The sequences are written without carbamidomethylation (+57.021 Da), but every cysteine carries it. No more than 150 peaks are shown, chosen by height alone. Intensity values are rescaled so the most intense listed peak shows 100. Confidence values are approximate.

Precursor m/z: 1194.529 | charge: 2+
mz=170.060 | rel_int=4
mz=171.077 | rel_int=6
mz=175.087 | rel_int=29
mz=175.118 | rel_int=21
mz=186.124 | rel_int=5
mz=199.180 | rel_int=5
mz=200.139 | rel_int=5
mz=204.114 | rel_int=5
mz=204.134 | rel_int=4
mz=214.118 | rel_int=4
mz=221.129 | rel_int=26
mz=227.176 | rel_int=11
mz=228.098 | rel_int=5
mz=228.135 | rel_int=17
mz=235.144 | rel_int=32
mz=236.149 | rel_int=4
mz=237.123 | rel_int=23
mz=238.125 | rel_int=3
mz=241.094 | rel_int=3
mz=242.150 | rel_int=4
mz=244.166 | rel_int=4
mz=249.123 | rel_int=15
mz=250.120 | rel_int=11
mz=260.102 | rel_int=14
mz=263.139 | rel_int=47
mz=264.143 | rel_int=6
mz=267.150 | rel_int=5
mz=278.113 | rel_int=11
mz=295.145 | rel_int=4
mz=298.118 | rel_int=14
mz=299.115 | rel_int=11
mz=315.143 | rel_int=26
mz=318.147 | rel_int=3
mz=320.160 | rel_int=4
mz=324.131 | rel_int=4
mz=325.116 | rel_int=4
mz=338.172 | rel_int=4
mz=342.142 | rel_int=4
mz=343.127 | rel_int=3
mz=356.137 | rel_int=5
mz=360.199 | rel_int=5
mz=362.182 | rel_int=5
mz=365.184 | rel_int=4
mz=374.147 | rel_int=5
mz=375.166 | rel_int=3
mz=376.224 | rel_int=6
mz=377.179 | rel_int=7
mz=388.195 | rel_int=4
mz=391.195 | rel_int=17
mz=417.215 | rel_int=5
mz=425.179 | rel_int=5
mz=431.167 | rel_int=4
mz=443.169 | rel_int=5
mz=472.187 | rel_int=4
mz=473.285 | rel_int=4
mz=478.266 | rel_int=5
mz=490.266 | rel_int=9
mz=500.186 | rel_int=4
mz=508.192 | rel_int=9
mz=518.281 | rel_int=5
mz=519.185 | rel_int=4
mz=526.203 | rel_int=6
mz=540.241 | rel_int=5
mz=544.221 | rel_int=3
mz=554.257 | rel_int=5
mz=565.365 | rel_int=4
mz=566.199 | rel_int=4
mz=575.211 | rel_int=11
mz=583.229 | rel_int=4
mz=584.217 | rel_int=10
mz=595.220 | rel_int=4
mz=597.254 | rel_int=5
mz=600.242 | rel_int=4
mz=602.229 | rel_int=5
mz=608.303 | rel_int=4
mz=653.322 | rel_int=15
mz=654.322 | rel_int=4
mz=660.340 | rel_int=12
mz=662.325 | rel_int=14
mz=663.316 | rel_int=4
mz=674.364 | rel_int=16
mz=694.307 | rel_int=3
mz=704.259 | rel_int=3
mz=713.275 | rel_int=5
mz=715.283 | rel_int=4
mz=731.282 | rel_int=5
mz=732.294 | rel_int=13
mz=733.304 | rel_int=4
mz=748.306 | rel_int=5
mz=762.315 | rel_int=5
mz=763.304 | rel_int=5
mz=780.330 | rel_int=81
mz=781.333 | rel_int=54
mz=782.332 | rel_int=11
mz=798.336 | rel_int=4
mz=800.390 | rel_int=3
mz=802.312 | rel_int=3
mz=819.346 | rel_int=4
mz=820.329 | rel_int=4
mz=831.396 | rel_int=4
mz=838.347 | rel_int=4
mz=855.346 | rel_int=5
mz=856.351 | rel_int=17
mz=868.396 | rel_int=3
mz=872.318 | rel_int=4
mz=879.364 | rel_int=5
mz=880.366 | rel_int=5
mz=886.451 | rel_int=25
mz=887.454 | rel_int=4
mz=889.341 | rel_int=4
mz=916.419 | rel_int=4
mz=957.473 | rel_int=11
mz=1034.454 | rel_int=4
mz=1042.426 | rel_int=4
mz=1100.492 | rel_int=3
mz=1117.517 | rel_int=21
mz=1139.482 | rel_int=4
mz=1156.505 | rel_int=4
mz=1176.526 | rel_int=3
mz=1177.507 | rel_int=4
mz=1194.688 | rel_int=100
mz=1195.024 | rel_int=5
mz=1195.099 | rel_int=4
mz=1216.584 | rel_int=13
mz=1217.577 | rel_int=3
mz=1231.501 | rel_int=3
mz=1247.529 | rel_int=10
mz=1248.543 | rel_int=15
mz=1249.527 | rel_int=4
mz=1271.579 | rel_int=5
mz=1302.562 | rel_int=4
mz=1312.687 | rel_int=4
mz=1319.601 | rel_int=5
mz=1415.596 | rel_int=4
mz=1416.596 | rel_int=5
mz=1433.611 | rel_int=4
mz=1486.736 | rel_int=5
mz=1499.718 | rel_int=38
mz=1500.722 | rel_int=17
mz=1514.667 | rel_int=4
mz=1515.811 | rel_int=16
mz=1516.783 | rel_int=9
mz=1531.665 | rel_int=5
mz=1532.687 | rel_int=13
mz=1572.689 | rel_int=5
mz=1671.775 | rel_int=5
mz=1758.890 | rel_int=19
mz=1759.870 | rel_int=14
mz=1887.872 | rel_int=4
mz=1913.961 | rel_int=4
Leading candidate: WQWDTGDPWVCAPDGVLEEK
How sure: high
Could also be: none in contention
Elemental formula: C108H150N26O34S; Share of listed intensity explained: 16%; Cleavages seen: 10 of 19; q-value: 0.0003; Measured neutral mass: 2387.043 Da
Interpreted peaks: 518.281 -> y(4) | 674.364 -> y(6) +GV | 886.451 -> y(8) +PD | 957.473 -> y(9) +A | 1117.517 -> y(10) +C | 1216.584 -> y(11) +V | 1499.718 -> y(13) +PW | 1671.775 -> y(15) +GD | 1887.872 -> y(17) +DT | 315.143 -> b(2) +WQ | 889.341 -> b(7) | 1100.492 -> y(10)-NH3 | 298.118 -> b(2)-NH3 | 872.318 -> b(7)-NH3 | 887.454 -> y(8) isotope | 1217.577 -> y(11) isotope | 1500.722 -> y(13) isotope
Likely co-fragmented peptide: LGVM(+15.99)LVGWGGNNGTTVTAAVLANR, 2+, precursor 1194.13. Ions: 175.118 -> y(1) | 360.199 -> y(3) | 417.215 -> b(4) | 473.285 -> y(4) | 1758.890 -> y(18)

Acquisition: Sample origin: Taeniopygia guttata. Experimental condition: run type: fraction series; extract: RIPA buffer protein extract, SDS-PAGE in-gel tryptic digest. Protein cleavage by trypsin. The peptide ions were fragmented by HCD; the mass spectrometer was Q Exactive.